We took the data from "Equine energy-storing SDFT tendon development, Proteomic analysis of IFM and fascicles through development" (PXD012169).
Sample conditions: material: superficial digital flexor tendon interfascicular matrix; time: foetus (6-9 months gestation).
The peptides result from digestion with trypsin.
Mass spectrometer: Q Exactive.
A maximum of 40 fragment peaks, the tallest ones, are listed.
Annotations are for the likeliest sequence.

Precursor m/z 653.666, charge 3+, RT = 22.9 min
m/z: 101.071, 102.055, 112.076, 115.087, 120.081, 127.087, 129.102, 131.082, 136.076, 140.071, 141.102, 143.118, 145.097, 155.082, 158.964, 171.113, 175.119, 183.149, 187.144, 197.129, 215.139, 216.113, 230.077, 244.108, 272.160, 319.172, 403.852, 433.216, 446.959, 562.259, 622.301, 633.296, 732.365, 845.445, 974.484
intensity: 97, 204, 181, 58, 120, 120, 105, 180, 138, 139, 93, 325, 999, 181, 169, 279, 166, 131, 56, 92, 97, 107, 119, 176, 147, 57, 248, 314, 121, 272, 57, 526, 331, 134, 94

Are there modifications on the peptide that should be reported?
The answer is no.

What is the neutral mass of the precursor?
1957.976 Da; that is (m/z − 1.00728) times 3.

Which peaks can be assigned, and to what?
y1 +R at 175.119, y4 +GNS at 433.216, y5 +E at 562.259, y6 +A at 633.296, y7 +V at 732.365, y8 +L at 845.445, y9 +E at 974.484, b2 +AV at 171.113, b3 +T at 272.160, a2 at 143.118, Imm-Q at 101.071, Imm-E at 102.055

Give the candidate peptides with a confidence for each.
AVTLQGSNDVELVAEGNSR (confidence 99%)

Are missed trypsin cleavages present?
Count: 0.